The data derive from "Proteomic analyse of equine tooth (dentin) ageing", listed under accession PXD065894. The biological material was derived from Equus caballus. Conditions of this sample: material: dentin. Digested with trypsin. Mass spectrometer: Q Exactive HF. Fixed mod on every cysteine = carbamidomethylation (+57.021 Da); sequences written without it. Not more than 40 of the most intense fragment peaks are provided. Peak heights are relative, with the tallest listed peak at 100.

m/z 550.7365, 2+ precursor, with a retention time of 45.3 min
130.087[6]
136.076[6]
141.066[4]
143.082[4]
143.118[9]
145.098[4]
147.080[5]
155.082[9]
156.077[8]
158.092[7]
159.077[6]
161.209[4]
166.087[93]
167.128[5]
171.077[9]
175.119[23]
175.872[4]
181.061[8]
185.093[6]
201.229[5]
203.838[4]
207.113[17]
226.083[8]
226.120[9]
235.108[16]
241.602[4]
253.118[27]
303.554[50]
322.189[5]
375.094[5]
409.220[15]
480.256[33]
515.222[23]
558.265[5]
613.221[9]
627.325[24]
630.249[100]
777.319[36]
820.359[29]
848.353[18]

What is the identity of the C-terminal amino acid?
Residue: phenylalanine (F).

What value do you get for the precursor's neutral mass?
By the relation M = (m/z − 1.00728) × 2, M is 1099.458 Da.

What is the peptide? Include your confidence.
RENDDFASF
Estimated confidence: 0.95

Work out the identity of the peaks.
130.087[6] ?
136.076[6] ?
141.066[4] AS-18 internal
143.082[4] ?
143.118[9] ?
145.098[4] ?
147.080[5] ?
155.082[9] ?
156.077[8] ?
158.092[7] ?
159.077[6] AS internal
161.209[4] ?
166.087[93] y1
167.128[5] ?
171.077[9] ?
175.119[23] ?
175.872[4] ?
181.061[8] ?
185.093[6] ?
201.229[5] ?
203.838[4] ?
207.113[17] ?
226.083[8] ?
226.120[9] ?
235.108[16] y2-18
241.602[4] ?
253.118[27] y2
303.554[50] ?
322.189[5] ?
375.094[5] ?
409.220[15] ?
480.256[33] ?
515.222[23] b4
558.265[5] ?
613.221[9] b5-17
627.325[24] ?
630.249[100] b5
777.319[36] b6
820.359[29] a7
848.353[18] b7